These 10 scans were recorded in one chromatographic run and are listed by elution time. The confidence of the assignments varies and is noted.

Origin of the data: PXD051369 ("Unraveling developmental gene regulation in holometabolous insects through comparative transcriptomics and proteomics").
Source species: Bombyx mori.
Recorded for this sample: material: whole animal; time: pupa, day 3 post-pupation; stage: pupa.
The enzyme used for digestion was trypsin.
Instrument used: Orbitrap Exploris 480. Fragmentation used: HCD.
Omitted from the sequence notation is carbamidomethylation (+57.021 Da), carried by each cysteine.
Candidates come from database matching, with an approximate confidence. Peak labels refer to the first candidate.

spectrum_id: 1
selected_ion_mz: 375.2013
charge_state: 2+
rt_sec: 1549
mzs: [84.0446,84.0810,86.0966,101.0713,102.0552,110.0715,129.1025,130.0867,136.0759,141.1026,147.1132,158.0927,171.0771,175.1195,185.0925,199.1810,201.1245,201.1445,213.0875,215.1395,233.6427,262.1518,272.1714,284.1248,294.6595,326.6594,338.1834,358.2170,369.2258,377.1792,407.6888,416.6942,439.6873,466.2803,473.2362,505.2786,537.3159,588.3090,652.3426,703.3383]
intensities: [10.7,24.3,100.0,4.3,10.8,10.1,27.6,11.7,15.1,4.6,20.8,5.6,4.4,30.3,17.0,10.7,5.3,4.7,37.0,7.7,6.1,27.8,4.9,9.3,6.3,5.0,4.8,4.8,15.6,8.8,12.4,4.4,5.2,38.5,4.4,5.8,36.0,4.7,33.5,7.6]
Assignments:
y_4	466.2803
b_2	213.0875
y_5	537.3159
y_6	652.3426
y_1	175.1195
a_2	185.0925
y_3	369.2258
b_3	284.1248
y_4^2+	233.6427
y_1-NH3	158.0927
y_2	272.1714
Candidate sequences:
  PDAPPPR - 0.99
Bond coverage: 6 of 6 | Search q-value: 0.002 | Neutral mass: 748.388 Da | Cleavage: one end was not made by the enzyme

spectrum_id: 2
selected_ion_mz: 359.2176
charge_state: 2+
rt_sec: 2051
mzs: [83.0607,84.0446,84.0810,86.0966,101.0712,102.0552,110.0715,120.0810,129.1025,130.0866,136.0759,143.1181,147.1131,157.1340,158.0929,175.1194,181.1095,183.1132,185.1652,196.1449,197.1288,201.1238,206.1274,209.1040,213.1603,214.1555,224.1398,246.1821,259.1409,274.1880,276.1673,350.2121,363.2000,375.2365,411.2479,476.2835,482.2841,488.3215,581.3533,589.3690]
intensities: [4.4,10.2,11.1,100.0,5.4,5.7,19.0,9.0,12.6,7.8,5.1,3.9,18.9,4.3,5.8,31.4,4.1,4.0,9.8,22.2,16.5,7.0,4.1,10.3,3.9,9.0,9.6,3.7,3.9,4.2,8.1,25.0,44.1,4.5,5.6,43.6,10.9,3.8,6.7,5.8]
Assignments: none
Candidate sequences: unidentified
Neutral mass: 716.421 Da

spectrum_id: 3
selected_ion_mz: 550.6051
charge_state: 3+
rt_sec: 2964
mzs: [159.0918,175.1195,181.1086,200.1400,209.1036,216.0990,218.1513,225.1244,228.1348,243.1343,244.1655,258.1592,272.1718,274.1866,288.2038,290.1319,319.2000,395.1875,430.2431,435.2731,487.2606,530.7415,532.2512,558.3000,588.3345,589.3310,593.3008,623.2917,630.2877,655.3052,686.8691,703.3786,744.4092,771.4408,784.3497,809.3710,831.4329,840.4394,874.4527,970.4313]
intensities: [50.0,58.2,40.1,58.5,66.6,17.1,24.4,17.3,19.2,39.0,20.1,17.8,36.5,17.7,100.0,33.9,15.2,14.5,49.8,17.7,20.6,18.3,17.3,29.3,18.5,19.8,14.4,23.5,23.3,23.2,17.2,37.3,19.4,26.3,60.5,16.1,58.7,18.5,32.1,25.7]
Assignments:
b_2	209.1036
y_2-H2O	200.1400
imm. W	159.0918
a_2	181.1086
y_8	703.3786
y_2	218.1513
b_5	623.2917
b_11^2+	630.2877
y_7	589.3310
y_9	840.4394
b_8^2+	530.7415
b_6	809.3710
y_3	319.2000
b_3	395.1875
Candidate sequences:
  HAWVEWHNAAGATAK selected as M+1 - 0.99
Bond coverage: 9 of 14 | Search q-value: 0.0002 | Neutral mass: 1648.793 Da (M+1 peak)

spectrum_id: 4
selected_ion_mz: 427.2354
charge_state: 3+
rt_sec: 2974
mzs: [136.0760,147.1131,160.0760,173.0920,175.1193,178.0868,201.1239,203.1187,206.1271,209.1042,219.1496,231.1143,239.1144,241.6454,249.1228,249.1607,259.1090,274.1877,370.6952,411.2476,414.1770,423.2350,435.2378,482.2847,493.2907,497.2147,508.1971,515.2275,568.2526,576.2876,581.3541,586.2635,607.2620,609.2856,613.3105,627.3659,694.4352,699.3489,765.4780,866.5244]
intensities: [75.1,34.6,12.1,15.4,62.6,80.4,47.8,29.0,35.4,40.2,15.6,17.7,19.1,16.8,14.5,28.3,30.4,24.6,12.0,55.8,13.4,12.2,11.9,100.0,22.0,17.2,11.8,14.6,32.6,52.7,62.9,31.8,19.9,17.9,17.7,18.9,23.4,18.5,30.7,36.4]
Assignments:
y_4	482.2847
a_1	178.0868
imm. Y	136.0760
y_5	581.3541
y_1	175.1193
y_3	411.2476
int. AH	209.1042
y_8	866.5244
y_3^2+	206.1271
b_5-H2O	568.2526
b_5	586.2635
y_7	765.4780
b_2-H2O	259.1090
y_2	274.1877
y_6	694.4352
y_9-H2O^2+	493.2907
int. HT	239.1144
b_6	699.3489
b_4-H2O	497.2147
y_4^2+	241.6454
int. TA	173.0920
b_4	515.2275
a_2	249.1228
b_3	414.1770
int. HTAI	423.2350
Candidate sequences:
  (ac)-YAHTAIVAHVR - 0.85
Bond coverage: 8 of 10 | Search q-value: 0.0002 | Neutral mass: 1278.684 Da

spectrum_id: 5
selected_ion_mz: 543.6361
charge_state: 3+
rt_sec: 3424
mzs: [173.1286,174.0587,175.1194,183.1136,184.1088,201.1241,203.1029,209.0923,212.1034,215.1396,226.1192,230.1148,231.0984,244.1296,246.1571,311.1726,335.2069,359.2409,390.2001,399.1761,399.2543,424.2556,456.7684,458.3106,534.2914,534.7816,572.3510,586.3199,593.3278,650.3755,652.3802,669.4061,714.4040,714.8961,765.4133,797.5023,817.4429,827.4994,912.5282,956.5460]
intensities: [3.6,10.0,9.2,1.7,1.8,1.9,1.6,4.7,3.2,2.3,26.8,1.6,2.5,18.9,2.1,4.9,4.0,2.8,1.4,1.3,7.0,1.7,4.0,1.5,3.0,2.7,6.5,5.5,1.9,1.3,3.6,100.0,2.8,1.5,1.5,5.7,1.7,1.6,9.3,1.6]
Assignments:
y_5	586.3199
a_2	173.1286
y_9-NH3^2+	534.2914
y_6	714.4040
b_2	201.1241
y_10^2+	593.3278
b_2-H2O	183.1136
y_7	827.4994
y_8	956.5460
y_3	390.2001
Candidate sequences:
  VTELTQELKPVNEK selected as M+1 - 0.90
Bond coverage: 7 of 13 | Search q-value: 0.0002 | Neutral mass: 1627.886 Da (M+1 peak)

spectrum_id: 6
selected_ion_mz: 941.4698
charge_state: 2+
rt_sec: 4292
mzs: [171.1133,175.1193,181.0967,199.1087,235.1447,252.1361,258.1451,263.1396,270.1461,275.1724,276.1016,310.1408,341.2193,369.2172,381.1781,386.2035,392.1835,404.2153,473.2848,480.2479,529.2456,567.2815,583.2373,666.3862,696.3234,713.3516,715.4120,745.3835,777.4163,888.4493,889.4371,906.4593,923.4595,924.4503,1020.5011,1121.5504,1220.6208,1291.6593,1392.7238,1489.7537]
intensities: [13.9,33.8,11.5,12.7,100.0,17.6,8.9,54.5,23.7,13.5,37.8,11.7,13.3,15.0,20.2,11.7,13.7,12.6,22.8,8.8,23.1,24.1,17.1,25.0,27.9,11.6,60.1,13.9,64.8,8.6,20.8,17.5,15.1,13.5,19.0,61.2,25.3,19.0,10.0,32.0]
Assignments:
a_2	235.1447
y_6	777.4163
y_9	1121.5504
b_2	263.1396
y_13	1489.7537
y_10	1220.6208
y_4	567.2815
int. PTA	270.1461
y_7-NH3	889.4371
y_8	1020.5011
y_11	1291.6593
int. PTA-H2O	252.1361
y_7	906.4593
int. PTAV	369.2172
int. AV	171.1133
y_13^2+	745.3835
b_3	392.1835
y_2	275.1724
int. PT	199.1087
y_3	404.2153
y_3-H2O	386.2035
int. PT-H2O	181.0967
y_2-NH3	258.1451
y_7-H2O	888.4493
Candidate sequences:
  YVEPTAVTNEPLYEQK selected as M+1 - 0.99
Bond coverage: 11 of 15 | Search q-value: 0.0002 | Neutral mass: 1880.925 Da (M+1 peak)

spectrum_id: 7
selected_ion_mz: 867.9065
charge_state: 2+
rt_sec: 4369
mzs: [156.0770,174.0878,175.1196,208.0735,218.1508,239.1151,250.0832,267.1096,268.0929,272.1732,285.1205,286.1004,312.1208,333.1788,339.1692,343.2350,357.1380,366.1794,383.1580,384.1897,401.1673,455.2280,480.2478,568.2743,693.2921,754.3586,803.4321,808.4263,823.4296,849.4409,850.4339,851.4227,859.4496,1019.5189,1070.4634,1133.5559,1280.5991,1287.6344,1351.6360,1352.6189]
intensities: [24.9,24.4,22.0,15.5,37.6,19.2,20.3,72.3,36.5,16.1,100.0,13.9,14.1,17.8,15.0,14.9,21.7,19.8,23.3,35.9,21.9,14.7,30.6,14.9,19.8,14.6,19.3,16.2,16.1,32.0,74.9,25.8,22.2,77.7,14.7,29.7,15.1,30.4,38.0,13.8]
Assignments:
b_2	285.1205
y_9	1019.5189
b_2-H2O	267.1096
y_12	1351.6360
y_2	218.1508
b_2-NH3	268.0929
b_3	384.1897
y_4	480.2478
y_12-CH4SO	1287.6344
y_10	1133.5559
b_3-H2O	366.1794
y_3	333.1788
y_7	808.4263
y_11	1280.5991
b_4	455.2280
Candidate sequences:
  (ac)-NQVAM(ox)NPNNTIFDAK - 0.80
Neutral mass: 1733.798 Da

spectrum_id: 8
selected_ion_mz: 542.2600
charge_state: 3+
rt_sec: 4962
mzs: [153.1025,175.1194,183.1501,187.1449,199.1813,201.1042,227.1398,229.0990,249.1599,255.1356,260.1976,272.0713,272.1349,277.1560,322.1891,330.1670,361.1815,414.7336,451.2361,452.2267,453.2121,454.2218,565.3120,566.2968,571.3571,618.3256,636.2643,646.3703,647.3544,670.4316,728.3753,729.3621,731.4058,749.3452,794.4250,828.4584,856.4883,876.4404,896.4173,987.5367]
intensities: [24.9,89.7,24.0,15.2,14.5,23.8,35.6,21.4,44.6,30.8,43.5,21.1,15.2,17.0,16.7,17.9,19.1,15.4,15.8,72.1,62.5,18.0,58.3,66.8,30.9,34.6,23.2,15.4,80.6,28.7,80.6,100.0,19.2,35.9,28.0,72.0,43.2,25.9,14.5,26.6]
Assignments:
y_5	729.3621
y_1	175.1194
y_4	566.2968
y_3	453.2121
b_6	749.3452
y_6	876.4404
b_5	636.2643
y_2-H2O	272.1349
b_7	896.4173
Candidate sequences:
  YDKDNLFYIYN(deam)R - 0.90
Bond coverage: 6 of 11 | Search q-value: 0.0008 | Neutral mass: 1623.758 Da

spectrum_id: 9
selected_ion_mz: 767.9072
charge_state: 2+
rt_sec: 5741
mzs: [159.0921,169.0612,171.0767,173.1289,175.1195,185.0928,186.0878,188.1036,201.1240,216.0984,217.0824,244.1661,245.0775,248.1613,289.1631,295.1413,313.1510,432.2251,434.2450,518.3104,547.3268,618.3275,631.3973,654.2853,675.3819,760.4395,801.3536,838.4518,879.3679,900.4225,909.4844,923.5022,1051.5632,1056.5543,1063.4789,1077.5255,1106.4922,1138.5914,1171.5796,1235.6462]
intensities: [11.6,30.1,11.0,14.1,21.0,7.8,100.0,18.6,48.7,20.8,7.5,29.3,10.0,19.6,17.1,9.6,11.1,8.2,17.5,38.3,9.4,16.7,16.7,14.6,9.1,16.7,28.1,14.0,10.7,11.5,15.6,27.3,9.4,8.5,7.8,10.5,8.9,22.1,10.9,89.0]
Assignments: none
Candidate sequences: no peptide assigned
Neutral mass: 1533.800 Da

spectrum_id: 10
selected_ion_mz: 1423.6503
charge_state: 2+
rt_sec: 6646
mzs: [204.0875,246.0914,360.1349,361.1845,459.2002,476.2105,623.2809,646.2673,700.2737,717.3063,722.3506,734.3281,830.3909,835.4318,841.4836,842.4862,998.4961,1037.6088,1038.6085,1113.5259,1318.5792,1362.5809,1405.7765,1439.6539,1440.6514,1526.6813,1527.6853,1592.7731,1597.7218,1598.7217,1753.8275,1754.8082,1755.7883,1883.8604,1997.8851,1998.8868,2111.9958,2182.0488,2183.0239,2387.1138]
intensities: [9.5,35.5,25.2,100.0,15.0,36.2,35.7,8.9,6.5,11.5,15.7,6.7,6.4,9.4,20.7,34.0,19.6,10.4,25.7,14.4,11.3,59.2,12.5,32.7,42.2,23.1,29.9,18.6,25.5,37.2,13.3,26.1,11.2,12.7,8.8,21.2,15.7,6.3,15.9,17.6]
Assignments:
y_3	361.1845
y_12 13C	1440.6514
b_16-H2O	1598.7217
y_4	476.2105
y_5	623.2809
b_2	246.0914
y_12	1439.6539
y_13 13C	1527.6853
y_14	1597.7218
b_3	360.1349
y_13	1526.6813
y_18 13C	1998.8868
y_8	998.4961
y_6	722.3506
b_4	459.2002
y_9	1113.5259
y_16	1753.8275
b_7-NH3	717.3063
y_7	835.4318
b_6-NH3	646.2673
y_18	1997.8851
b_7	734.3281
b_8-NH3	830.3909
Candidate sequences:
  NMNVGFALDEGVASPNDDYLVFN(deam)GER selected as M+2 - 0.80
Neutral mass: 2845.286 Da (M+2 peak)